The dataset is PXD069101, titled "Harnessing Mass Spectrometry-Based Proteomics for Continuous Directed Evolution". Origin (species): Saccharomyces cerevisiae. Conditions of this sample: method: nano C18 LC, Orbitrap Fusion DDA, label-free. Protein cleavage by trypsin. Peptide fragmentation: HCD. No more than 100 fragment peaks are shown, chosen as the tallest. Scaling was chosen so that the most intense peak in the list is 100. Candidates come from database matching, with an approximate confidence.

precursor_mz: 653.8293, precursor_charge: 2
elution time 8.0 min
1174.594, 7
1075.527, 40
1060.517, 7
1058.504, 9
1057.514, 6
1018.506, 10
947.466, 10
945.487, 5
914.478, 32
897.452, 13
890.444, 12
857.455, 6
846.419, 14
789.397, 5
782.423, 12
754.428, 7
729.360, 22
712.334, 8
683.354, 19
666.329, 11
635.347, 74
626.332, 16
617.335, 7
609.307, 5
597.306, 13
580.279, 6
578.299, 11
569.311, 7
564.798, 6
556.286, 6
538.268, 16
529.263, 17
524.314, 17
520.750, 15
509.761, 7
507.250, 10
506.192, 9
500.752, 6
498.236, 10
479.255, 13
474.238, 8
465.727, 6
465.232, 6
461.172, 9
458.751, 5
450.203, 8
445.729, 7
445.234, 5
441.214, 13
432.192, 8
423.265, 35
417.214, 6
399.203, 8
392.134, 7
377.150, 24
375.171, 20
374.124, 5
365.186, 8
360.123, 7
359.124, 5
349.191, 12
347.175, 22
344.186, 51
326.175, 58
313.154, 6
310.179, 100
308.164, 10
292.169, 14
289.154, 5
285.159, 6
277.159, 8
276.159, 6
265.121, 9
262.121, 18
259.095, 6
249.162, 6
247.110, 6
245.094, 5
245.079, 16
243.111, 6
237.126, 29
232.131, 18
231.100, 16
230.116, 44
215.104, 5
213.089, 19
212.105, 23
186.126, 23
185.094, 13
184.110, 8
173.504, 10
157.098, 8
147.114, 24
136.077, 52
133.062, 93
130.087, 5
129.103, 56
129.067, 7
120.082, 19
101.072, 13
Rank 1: GATYGKPTNQGVN
Match confidence: 0.98
PTMs: none; Formula: C55H87N17O20; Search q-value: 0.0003; Measured neutral mass: 1305.644 Da; Specificity: one end was not made by the enzyme; Order not shown by the fragments: G1-A2, P7-N9
Ion assignments: a2 (101.072), b2 (129.067), y1 (133.062), imm. Y (136.077), b3-H2O (212.105), y2-NH3 (215.104), b3 (230.116), y2 (232.131), int QGV (285.159), y3 (289.154), int PTN (313.154), int YGK (349.191), b4-H2O (375.171), y4-H2O (399.203), y4 (417.214), b5-H2O (432.192), int PTNQ (441.214), b9^2 (445.729), b5 (450.203), int PTNQG (498.236), b10-H2O^2 (500.752), b10^2 (509.761), b11-H2O^2 (529.263), b11^2 (538.268), b6 (578.299), int PTNQGV (597.306), y7-NH3 (712.334), y7 (729.360), y8 (857.455), b9 (890.444), y9-NH3 (897.452), y9 (914.478), b10 (1018.506), b11-H2O (1057.514), b11-NH3 (1058.504), y10-NH3 (1060.517), b11 (1075.527), b12 (1174.594)